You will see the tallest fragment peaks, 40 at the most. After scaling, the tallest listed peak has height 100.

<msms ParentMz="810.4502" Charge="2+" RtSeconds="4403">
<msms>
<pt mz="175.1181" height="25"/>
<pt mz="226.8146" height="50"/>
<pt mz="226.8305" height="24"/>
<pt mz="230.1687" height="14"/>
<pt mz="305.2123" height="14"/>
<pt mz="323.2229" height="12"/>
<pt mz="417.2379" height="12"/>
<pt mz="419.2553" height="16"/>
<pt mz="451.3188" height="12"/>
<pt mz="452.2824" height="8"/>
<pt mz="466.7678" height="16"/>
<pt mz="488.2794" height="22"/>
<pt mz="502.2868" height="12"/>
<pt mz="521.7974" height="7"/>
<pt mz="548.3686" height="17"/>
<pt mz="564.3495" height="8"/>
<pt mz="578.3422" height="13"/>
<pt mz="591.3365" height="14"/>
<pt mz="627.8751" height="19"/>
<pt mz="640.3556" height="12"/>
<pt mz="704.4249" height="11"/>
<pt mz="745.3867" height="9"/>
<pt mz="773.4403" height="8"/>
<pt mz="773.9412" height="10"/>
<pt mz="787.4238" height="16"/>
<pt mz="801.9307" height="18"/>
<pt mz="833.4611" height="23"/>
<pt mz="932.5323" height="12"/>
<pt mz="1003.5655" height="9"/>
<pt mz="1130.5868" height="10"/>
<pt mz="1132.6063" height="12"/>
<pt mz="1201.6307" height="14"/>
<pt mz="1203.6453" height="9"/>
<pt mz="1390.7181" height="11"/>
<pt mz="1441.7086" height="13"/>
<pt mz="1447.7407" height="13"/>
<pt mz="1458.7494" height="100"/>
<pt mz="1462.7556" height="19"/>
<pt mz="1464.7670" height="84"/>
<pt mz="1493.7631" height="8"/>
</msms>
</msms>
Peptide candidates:
- [TMTpro]-NATLEVAEALER, probability 0.99
Modified residues: a TMTpro tag on the N-terminus | Precursor error: +0.5 ppm | Bonds covered: 10 of 11 | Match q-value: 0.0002 | Measured neutral mass: 1618.886 Da
Peak assignments: 175.1181 = y1+ | 305.2123 = intact tag | 417.2379 = y3+ | 419.2553 = b1+ | 488.2794 = y4+ | 591.3365 = b3+ | 704.4249 = b4+ | 787.4238 = y7+ | 801.9307 = precursor-NH3++ | 833.4611 = b5+ | 932.5323 = b6+ | 1003.5655 = b7+ | 1130.5868 = y10+ | 1132.6063 = b8+ | 1201.6307 = y11+ | 1203.6453 = b9+

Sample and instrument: enzyme=trypsin. Source instrument: Orbitrap Fusion Lumos.